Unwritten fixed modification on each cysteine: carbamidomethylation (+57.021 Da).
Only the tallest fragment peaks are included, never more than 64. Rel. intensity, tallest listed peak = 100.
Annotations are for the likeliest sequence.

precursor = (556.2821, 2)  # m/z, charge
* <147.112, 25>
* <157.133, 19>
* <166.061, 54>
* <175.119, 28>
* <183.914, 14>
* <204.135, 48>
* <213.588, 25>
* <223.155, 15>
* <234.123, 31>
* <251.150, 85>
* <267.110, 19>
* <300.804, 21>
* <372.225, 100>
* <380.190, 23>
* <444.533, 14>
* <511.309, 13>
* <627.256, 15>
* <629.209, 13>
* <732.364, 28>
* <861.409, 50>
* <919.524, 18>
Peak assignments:
- 372.225: y4
- 251.150: b2
- 861.409: y9
- 204.135: y2
- 732.364: y8
- 147.112: y1
- 380.190: b3
- 267.110: internal-HE
- 223.155: a2
Best match: IHEATGMPAGK [99%]
PTMs: none; Calculated monoisotopic mass: 1110.5492 Da; Precursor error: +0.4 ppm; Matched intensity: 60%; Bond coverage: 5 of 10; Source protein: Splicing factor 3A subunit 1 (Sf3a1, D3ZQM0); Position in protein: 742-752; Protein's organism: Rattus norvegicus; Residues whose order the peaks leave open: I1-H2, A4-M7, P8-A9

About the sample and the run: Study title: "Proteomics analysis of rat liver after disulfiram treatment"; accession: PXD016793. The biological source of the sample is Rattus norvegicus. Recorded for this sample: strain: Sprague-Dawley; material: liver; treatment: none (standard diet alone); dose: 0 mg/kg body weight; medium: standard diet; time: 12 weeks. Proteins were proteolysed with trypsin. Instrument = Q Exactive; fragmentation = HCD.